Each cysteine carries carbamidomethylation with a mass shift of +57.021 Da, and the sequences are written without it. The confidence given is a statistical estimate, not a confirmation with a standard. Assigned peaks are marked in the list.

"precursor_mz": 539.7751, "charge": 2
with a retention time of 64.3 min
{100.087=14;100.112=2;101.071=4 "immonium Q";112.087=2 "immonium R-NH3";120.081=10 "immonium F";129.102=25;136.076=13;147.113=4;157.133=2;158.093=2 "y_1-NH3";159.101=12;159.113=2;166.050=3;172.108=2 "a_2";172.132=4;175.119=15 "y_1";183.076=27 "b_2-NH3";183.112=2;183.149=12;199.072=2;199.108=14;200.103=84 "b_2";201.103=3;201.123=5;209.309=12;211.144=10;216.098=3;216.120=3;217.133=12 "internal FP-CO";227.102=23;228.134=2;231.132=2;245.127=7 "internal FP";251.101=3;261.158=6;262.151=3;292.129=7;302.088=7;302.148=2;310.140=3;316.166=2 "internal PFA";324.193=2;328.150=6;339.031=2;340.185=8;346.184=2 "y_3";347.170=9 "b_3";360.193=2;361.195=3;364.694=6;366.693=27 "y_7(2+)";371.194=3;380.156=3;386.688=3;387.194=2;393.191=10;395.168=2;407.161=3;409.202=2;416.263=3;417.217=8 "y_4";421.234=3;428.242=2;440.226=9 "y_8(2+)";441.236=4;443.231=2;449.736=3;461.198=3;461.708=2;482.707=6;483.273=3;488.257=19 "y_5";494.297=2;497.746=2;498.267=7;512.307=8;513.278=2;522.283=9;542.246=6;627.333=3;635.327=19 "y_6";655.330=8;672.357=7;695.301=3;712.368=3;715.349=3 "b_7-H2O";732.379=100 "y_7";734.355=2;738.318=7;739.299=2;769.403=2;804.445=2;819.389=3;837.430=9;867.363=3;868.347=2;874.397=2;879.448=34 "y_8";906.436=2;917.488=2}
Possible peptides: {"AQFPFAANGR": "secure"}
Chemical formula: C49H71N15O13 | Backbone bonds with an ion: 7 of 9 | Stretches of unproven order: A1-Q2, N8-G9

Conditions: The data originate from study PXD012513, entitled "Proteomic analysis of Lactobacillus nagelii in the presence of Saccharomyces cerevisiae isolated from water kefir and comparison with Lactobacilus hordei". The digest was prepared with trypsin. Peptides were fragmented with HCD and the spectra were recorded on Q Exactive HF.